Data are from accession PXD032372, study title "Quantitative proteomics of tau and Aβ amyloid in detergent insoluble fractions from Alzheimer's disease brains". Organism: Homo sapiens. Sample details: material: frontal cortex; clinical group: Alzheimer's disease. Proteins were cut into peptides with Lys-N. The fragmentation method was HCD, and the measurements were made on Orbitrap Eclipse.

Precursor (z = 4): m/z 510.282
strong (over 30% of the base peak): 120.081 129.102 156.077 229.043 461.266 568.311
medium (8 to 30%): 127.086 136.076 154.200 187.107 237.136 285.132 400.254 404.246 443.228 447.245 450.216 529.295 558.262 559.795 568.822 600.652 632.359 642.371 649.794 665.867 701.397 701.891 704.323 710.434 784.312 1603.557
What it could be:
1. KGPRISAPNVDFNLEGPKV (prob. 0.90)
Calculated monoisotopic mass: 2037.1007 Da
Matched intensity: 41%
Residues the ladder does not order: K1-A7, V10-D11, F12-N13, G16-V19
Marked peaks: F immonium 120.081 | y4 400.254 | b8(2+) 404.246 | b9(2+) 461.266 | y5 529.295 | b11-17(2+) 559.795 | b11(2+) 568.311 | y6 642.371 | b7 710.434